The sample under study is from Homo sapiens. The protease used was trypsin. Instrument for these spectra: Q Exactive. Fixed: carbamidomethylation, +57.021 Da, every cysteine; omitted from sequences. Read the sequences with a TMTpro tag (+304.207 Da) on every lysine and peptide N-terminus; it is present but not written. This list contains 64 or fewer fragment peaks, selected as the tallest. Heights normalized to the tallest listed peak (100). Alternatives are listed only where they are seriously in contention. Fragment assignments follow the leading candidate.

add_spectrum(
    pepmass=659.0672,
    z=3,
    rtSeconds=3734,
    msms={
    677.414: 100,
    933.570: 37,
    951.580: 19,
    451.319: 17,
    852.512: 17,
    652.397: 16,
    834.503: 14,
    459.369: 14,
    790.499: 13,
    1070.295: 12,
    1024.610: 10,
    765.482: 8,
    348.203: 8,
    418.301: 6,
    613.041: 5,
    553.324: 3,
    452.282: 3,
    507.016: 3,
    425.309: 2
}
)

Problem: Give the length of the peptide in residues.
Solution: A total of 12 residues.

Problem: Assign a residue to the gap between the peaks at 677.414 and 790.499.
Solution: Here the gap is 113.085, a match for leucine or isoleucine (L/I) with its residue mass of 113.084.

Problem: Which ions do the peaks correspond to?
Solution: 451.319 is y1, 677.414 is y3, 790.499 is y4, 1024.610 is y6, 452.282 is b1, 553.324 is b2, 652.397 is b3, 765.482 is b4, 852.512 is b5, 951.580 is b6, 834.503 is b5-H2O, 933.570 is b6-H2O, 348.203 is internal PHL

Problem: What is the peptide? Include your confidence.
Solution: FTVISVPHLPEK (0.99)

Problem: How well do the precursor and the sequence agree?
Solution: Error -0.1 ppm vs. calculated m/z 659.0673.

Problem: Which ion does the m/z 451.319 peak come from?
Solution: Ion y1 is the peak at m/z 451.319: the last residue (K), charge 1+.